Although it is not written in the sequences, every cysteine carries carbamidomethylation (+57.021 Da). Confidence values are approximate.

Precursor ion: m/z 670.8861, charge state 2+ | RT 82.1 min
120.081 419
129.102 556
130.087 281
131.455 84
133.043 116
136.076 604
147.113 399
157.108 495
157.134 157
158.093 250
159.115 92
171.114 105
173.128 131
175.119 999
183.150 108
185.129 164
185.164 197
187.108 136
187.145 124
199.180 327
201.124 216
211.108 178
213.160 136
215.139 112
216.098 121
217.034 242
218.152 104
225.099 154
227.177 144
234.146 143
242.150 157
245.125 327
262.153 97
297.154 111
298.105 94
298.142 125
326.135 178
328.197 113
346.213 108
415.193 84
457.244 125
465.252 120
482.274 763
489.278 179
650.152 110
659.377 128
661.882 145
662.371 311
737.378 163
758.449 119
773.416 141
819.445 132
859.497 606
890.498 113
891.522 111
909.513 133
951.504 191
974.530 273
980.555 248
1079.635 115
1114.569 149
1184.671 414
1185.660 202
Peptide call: RPLDTVAVGAVSR
Est. probability: 0.99
Mods: none; Chemical formula: C57H101N19O18; Calculated monoisotopic mass: 1339.7572 Da; Error: +0.3 ppm; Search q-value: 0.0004; Precursor neutral mass: 1339.758 Da
Fragment annotation: 157.11 -> y1-H2O, 158.09 -> y1-NH3, 175.12 -> y1, 245.13 -> y2-NH3, 262.15 -> y2, 465.25 -> b4-NH3, 482.27 -> b4, 489.28 -> y5, 659.38 -> y7, 661.88 -> parent-H2O^2, 662.37 -> parent-NH3^2, 758.45 -> y8, 859.50 -> y9, 891.52 -> b9-H2O, 909.51 -> b9, 974.53 -> y10, 980.56 -> b10, 1079.64 -> b11, 1184.67 -> y12

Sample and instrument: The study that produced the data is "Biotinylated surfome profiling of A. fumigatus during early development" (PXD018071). The analysed material came from Aspergillus fumigatus CEA10. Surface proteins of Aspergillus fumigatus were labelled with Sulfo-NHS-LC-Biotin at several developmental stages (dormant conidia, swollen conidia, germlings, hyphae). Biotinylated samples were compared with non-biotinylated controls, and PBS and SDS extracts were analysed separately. The sample: strain: CEA10; extract: SDS buffer extract. Proteolytic enzyme: trypsin. The peptides were measured on Q Exactive HF.